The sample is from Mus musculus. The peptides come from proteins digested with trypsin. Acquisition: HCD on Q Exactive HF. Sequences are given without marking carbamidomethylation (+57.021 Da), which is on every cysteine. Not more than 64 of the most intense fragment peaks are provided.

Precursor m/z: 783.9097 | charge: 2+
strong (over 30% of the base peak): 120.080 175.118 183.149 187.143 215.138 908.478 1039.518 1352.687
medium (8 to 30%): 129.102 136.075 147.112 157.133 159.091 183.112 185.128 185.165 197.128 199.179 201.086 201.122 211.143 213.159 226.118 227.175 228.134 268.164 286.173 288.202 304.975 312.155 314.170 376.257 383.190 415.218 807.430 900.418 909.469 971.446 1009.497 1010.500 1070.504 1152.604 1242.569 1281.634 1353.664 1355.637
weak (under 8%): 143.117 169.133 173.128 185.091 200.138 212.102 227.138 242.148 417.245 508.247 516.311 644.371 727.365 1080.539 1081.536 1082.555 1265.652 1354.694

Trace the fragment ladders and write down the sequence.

The precursor ion at m/z 783.9097 carries charge 2+, so its neutral mass is 1565.805 Da.

y fragments, read from the C-terminus, starting with one water and one proton (19.018):
y1 175.118: +156.100 = R
y2 288.202: +113.084 = L/I
y3 417.245: +129.043 = E
y4 516.311: +99.066 = V
y5 644.371: +128.060 = Q
y6 807.430: +163.059 = Y
y7 908.478: +101.048 = T
y8 1039.518: +131.040 = M
y9 1152.604: +113.086 = L/I
y10 1281.634: +129.030 = E
y11 1352.687: +71.053 = A
Whole peptide (MH+) minus the last y ion: 214.13 = a gap that may be L/I + T (this step gives no order)

Beginning at a proton (1.007), read the b ions from the N-terminus:
b2 215.138: +214.131 = a gap that may be L/I + T (this step gives no order)
b3 286.173: +71.035 = A
b4 415.218: +129.045 = E

Partial sequence: {214.131}AELMTYQVELR. Any L could be I.

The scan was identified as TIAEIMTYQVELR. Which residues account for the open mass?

The gap of 214.131 is TI, calculated 214.132.
Total: 1565.812 Da calculated, 1565.805 Da from the precursor.

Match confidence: 99%
Ion assignments: 175.118 y1; 288.202 y2; 417.245 y3; 516.311 y4; 644.371 y5; 807.430 y6; 908.478 y7; 1039.518 y8; 1152.604 y9; 1281.634 y10; 1352.687 y11; 215.138 b2; 286.173 b3; 415.218 b4; 197.128 b2-18; 268.164 b3-18; 187.143 a2; 157.133 internal IA-28; 185.128 internal IA; 200.138 internal QV-28; 201.086 internal AE; 228.134 internal QV; 314.170 internal IAE; 136.075 immonium Y